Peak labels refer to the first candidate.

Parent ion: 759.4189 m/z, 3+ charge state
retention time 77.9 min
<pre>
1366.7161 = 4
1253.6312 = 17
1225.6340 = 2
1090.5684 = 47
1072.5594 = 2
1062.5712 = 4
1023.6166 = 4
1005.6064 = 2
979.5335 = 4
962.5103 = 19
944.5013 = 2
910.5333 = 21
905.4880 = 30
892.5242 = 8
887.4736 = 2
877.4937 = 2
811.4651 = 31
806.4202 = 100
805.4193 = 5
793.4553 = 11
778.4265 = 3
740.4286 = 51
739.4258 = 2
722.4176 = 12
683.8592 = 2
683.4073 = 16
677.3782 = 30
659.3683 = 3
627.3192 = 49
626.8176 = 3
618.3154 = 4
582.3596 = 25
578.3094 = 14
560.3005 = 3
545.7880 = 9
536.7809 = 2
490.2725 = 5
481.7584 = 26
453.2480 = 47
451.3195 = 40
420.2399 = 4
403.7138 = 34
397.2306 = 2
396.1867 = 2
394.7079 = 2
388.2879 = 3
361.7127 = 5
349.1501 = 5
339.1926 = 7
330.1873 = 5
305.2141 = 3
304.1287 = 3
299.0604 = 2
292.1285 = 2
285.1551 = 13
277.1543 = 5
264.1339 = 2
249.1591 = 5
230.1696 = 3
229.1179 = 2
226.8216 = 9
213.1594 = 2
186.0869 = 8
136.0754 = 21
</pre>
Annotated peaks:
451.3195	y1 +K[TMTpro]
582.3596	y2 +M
683.4073	y3 +T
740.4286	y4 +G
811.4651	y5 +A
910.5333	y6 +V
1023.6166	y7 +I
420.2399	b1 +[TMTpro]-D
578.3094	b3 +GT
677.3782	b4 +V
806.4202	b5 +E
905.4880	b6 +V
962.5103	b7 +G
1090.5684	b8 +Q
1253.6312	b9 +Y
1366.7161	b10 +I
722.4176	y4-H2O
361.7127	y4-H2O^2
793.4553	y5-H2O
397.2306	y5-H2O^2
892.5242	y6-H2O
1005.6064	y7-H2O
560.3005	b3-H2O
659.3683	b4-H2O
887.4736	b6-H2O
944.5013	b7-H2O
1072.5594	b8-H2O
778.4265	a5
877.4937	a6
1062.5712	a8
1225.6340	a9
186.0869	GQ internal
213.1594	IV internal
229.1179	VE internal
249.1591	YI-CO internal
264.1339	QY-CO internal
277.1543	YI internal
285.1551	VGQ internal
292.1285	QY internal
349.1501	GQY internal
136.0754	Y immonium
305.2141	tag ion
Best candidate: [TMTpro]-DGTVEVGQYIVAGTMK[TMTpro]
Posterior probability: 0.99
Calculated monoisotopic mass: 2275.2379 Da
Bonds covered: 14 of 15
Taxon: Bdellovibrio bacteriovorus

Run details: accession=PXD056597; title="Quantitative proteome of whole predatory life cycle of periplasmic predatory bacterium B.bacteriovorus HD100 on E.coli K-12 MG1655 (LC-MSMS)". The sample was obtained from Bdellovibrio bacteriovorus HD100. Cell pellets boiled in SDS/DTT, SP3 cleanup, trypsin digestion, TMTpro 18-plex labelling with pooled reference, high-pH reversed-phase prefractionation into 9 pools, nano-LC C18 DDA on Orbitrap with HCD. Conditions of this sample: strain: HD100 and K-12 MG1655; material: cell pellet; genotype: wild type; medium: Ca/HEPES buffer. The proteins were cleaved with trypsin. Instrument: Orbitrap Fusion Lumos.